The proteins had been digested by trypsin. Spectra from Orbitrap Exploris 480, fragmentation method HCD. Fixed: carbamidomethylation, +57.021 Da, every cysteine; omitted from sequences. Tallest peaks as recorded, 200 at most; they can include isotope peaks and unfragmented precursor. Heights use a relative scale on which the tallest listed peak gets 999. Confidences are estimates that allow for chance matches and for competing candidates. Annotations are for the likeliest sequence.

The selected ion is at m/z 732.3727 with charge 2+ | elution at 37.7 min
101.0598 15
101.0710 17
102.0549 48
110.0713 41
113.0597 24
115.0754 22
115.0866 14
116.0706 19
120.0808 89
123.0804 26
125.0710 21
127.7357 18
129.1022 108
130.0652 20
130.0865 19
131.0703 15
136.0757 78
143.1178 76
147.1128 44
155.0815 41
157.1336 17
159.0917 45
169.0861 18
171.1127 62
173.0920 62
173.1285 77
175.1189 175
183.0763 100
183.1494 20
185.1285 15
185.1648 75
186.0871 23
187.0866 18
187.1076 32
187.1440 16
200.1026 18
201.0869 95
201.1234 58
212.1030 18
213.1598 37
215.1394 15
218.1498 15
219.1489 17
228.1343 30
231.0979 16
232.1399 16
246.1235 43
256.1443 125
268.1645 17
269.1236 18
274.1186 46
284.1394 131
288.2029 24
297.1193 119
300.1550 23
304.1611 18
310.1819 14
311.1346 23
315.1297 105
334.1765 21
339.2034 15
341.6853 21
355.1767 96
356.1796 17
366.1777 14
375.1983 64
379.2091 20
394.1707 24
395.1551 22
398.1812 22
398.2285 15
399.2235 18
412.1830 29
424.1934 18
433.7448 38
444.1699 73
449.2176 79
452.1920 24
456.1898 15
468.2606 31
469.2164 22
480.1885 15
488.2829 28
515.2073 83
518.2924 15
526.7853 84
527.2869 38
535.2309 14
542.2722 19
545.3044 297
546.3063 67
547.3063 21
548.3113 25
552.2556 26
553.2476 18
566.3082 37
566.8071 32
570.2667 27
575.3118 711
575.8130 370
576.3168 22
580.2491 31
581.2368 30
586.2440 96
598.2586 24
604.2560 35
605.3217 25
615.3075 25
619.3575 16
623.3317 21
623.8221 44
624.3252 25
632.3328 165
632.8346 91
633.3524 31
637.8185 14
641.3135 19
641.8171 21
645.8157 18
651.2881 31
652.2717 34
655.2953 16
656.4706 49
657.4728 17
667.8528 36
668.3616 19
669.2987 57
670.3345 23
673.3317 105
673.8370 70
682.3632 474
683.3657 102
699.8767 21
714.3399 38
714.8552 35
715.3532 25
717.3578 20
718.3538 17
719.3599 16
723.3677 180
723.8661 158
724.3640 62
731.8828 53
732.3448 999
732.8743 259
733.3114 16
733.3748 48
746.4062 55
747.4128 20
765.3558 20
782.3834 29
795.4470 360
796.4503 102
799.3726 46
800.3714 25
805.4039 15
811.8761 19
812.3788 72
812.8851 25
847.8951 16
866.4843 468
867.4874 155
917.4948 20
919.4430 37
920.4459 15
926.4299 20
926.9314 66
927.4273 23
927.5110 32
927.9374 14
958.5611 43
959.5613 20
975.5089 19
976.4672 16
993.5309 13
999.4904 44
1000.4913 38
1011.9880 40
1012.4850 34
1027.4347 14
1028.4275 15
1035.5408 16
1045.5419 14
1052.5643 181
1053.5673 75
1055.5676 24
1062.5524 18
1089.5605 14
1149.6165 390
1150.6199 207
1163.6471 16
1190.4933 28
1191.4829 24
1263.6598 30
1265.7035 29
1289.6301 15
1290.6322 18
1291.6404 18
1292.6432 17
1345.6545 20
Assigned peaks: 175.1189 = y1 | 304.1611 = y2 | 375.1983 = y3 | 488.2829 = y4 | 545.3044 = y5 | 682.3632 = y6 | 341.6853 = y6++ | 795.4470 = y7 | 398.2285 = y7++ | 866.4843 = y8 | 433.7448 = y8++ | 1052.5643 = y9 | 526.7853 = y9++ | 1149.6165 = y10 | 575.3118 = y10++ | 1263.6598 = y11 | 632.3328 = y11++ | 667.8528 = y12++ | 201.0869 = b2 | 315.1297 = b3 | 412.1830 = b4 | 598.2586 = b5 | 669.2987 = b6 | 782.3834 = b7 | 919.4430 = b8 | 976.4672 = b9 | 1289.6301 = b12 | 1035.5408 = y9-NH3 | 566.3082 = y10-H2O++ | 623.3317 = y11-H2O++ | 623.8221 = y11-NH3++ | 183.0763 = b2-H2O | 297.1193 = b3-H2O | 394.1707 = b4-H2O | 395.1551 = b4-NH3 | 580.2491 = b5-H2O | 581.2368 = b5-NH3 | 651.2881 = b6-H2O | 652.2717 = b6-NH3 | 765.3558 = b7-NH3 | 102.0549 = a1 | 173.0920 = a2 | 570.2667 = a5 | 723.3677 = p-H2O++ | 143.1178 = internal GI-CO | 157.1336 = internal AL-CO | 171.1127 = internal GI | 185.1285 = internal AL | 186.0871 = internal AN | 212.1030 = internal NP | 256.1443 = internal PW-CO | 284.1394 = internal PW | 355.1767 = internal PWA | 379.2091 = internal ALHG | 398.1812 = internal NPW | 468.2606 = internal PWAL | 469.2164 = internal ANPW | 605.3217 = internal PWALH | 110.0713 = immonium H | 159.0917 = immonium W | 356.1796 = internal PWA isotope | 527.2869 = y9++ isotope | 546.3063 = y5 isotope | 547.3063 = y5 2nd isotope | 566.8071 = y10-H2O++ isotope | 575.8130 = y10++ isotope | 576.3168 = y10++ 2nd isotope | 624.3252 = y11-NH3++ isotope | 632.8346 = y11++ isotope | 683.3657 = y6 isotope | 723.8661 = p-H2O++ isotope | 724.3640 = p-H2O++ 2nd isotope | 796.4503 = y7 isotope | 867.4874 = y8 isotope | 920.4459 = b8 isotope | 1053.5673 = y9 isotope | 1150.6199 = y10 isotope | 1290.6322 = b12 isotope | 1291.6404 = b12 2nd isotope | 1292.6432 = b12 3rd isotope
Peptide: EANPWALHGIAER
Posterior probability: 0.99
Molecular formula: C65H98N20O19
Monoisotopic mass: 1462.7317 Da
Explained intensity: 60%
Bonds covered: 12 of 12
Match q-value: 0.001
Observed mass: 1462.731 Da